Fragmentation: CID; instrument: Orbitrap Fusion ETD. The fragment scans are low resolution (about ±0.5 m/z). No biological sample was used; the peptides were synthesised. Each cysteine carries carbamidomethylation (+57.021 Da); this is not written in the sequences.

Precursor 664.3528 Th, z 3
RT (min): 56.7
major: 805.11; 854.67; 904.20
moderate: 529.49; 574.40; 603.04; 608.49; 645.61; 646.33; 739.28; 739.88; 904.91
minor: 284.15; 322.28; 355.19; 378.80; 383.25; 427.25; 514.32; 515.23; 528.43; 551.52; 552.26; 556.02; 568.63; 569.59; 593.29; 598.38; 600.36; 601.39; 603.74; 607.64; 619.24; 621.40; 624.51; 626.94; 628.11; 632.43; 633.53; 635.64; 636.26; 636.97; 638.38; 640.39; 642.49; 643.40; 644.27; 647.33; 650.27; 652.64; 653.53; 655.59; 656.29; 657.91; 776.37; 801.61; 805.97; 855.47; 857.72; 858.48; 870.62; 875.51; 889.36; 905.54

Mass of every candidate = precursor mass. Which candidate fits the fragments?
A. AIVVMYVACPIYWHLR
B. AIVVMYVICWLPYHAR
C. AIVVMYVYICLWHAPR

Option B, AIVVMYVICWLPYHAR. Matching the b and y ions to the spectrum gives 10 for A, 15 for B and 10 for C.

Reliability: near certain, 99%
Fragment assignments:
y9++ 608.49
y10++ 657.91
y13++ 854.67
y14++ 904.20
y14+++ 603.04
b3+ 284.15
b5+ 514.32
b7+ 776.37
y11++ or y6-NH3+ 739.28
y12++ or b13++ 805.11
b5+ iso1 515.23